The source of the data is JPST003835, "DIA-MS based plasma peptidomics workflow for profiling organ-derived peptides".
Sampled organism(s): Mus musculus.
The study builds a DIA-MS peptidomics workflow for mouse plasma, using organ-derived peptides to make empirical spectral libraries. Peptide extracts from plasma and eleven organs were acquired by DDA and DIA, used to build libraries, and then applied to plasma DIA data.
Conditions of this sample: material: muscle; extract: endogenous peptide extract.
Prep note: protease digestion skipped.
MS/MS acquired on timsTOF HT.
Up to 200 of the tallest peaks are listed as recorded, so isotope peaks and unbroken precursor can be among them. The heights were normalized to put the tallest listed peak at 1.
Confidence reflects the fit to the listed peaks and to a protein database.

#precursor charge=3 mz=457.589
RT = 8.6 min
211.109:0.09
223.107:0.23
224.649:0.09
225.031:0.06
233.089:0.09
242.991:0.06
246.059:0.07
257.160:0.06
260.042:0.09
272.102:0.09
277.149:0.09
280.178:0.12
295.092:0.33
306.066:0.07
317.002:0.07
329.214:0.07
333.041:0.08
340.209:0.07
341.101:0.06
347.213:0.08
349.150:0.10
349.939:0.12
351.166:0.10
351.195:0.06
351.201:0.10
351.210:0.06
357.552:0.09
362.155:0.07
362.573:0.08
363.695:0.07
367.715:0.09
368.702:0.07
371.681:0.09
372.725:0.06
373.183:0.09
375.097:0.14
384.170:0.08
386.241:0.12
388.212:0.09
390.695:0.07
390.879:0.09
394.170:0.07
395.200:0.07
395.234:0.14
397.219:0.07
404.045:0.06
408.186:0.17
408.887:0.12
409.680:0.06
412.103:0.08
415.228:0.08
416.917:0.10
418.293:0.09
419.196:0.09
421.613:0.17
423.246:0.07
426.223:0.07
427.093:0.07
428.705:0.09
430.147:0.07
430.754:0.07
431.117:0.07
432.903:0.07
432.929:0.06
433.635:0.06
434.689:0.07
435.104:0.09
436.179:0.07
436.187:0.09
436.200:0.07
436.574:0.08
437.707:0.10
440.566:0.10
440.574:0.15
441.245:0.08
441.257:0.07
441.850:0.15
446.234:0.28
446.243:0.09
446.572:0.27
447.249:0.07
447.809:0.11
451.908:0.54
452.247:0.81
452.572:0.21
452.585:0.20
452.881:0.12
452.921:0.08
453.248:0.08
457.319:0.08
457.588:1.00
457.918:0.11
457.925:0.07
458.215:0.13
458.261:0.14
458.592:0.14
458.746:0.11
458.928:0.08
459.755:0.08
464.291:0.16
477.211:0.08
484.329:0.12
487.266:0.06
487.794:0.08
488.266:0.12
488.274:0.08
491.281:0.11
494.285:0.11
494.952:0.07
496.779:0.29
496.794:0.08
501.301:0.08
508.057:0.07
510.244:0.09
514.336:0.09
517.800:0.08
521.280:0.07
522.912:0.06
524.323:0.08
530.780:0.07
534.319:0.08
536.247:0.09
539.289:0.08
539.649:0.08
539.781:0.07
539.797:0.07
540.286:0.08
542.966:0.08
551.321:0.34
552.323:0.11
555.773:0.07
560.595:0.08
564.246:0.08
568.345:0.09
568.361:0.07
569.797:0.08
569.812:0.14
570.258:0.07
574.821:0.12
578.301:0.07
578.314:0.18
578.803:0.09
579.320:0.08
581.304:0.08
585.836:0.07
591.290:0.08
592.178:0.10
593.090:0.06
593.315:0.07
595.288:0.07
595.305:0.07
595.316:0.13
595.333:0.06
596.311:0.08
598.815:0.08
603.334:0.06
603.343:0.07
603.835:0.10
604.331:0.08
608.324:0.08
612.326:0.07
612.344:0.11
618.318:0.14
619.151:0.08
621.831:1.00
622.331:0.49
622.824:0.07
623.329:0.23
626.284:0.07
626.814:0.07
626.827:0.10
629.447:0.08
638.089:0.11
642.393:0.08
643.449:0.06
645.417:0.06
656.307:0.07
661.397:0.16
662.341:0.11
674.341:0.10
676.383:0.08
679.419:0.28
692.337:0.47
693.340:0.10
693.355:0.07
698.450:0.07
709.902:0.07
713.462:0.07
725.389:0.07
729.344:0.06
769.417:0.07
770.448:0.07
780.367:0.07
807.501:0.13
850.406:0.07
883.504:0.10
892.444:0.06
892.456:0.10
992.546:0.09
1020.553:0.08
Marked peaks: 223.107: y2, 340.209: y6++, 349.150: int. YGQ, 351.201: y3, 386.241: int. SLKG, 395.234: y7-H2O++, 419.196: b4-NH3, 436.187: int. SYGQ, 451.908: prec-NH3+++, 452.247: prec-NH3+++ isotope, 452.585: prec-NH3+++ 2nd isotope, 452.921: prec-NH3+++ 3rd isotope, 457.588: prec+++, 457.918: prec+++ isotope, 457.925: prec+++ isotope, 459.755: y8-NH3++, 464.291: y4, 477.211: int. YGQQ, 488.266: y9-NH3++, 496.779: y9++, 551.321: y5, 552.323: y5 isotope, 569.797: y10-NH3++, 574.821: b10++, 578.314: y10++, 603.334: b11++, 621.831: y11++, 622.331: y11++ isotope, 661.397: y6-H2O, 674.341: b6-H2O, 679.419: y6, 692.337: b6, 693.340: b6 isotope, 992.546: y9, 1020.553: b9
Peptide candidates:
1. KSYGQQKSLKGF, firm, 99%
Modified residues: none
Elemental formula: C62H99N17O18
Intensity explained: 35%
Species: Mus musculus